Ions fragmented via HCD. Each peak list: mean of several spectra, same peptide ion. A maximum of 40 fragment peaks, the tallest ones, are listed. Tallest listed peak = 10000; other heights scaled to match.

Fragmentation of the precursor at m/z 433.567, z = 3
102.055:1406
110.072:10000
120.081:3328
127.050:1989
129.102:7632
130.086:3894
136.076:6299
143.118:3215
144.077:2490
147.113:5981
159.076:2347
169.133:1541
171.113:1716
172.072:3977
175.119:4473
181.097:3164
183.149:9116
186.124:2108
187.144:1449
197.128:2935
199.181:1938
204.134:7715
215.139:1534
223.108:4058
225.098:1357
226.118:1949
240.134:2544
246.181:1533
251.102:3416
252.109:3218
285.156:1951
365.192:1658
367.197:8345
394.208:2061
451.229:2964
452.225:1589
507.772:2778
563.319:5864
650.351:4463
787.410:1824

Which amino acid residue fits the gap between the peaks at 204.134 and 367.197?
gap=163.063; residue=tyrosine (Y); residue mass=163.063

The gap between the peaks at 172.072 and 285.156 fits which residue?
Subtraction gives 113.084, which matches the residue mass of leucine or isoleucine (L/I) (113.084).

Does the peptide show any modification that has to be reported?
No, none to report.

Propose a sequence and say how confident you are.
NGLINHSPVYGK 0.99

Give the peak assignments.
110.072 = imm(H), 367.197 = y3, 204.134 = y2, 129.102 = y1-H2O, 136.076 = imm(Y), 147.113 = y1, 563.319 = y5, 650.351 = y6, 172.072 = b2, 130.086 = y1-NH3, 252.109 = int. NH, 143.118 = int. GL-CO, 451.229 = y8²⁺, 197.128 = int. PV, 507.772 = y9²⁺, 144.077 = a2, 186.124 = y2-H2O, 394.208 = y7²⁺, 285.156 = b3, 787.410 = y7, 171.113 = int. GL, 365.192 = int. INH, 452.225 = int. INHS, 169.133 = int. PV-CO, 225.098 = int. HS

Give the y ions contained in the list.
y1, y2, y3, y5, y6, y7, y8 and y9.

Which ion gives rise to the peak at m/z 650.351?
That peak, m/z 650.351, is y6: the last 6 residues (SPVYGK), charge 1+.

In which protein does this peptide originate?
Uncharacterized protein YjgR (yjgR, P39342), residues 396 to 407.